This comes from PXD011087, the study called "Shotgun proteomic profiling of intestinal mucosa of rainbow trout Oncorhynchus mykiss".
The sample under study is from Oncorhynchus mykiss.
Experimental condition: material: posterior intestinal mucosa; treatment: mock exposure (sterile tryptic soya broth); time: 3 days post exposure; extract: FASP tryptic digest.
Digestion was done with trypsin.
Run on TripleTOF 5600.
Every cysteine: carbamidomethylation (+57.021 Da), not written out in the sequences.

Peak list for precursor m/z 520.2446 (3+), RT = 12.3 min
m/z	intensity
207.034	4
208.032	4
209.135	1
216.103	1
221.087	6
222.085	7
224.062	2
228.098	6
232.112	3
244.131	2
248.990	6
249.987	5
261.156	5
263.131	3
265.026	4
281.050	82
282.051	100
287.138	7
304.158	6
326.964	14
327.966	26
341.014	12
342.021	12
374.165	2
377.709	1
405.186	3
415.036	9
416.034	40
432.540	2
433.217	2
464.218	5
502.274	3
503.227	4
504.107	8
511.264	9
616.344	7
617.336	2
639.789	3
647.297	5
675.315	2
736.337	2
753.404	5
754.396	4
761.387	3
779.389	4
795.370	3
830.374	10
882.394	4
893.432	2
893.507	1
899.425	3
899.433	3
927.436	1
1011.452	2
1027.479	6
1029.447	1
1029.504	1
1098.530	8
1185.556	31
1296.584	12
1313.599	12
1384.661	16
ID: SSAQSAQSGSSSYRR, high, 99%
Modified residues: none
Calculated mass: 1557.7132 Da
Precursor mass error: -0.8 ppm
Backbone bonds with an ion: 7 of 14
Precursor neutral mass: 1557.712 Da
Stretches of unproven order: S8-R15
Fragment annotation: 899.433 -> y8, 1027.479 -> y9, 1098.530 -> y10, 1185.556 -> y11, 1313.599 -> y12, 1384.661 -> y13, 736.337 -> y14++, 374.165 -> b4, 795.370 -> y7-NH3, 882.394 -> y8-NH3, 1296.584 -> y12-NH3, 228.098 -> b3-H2O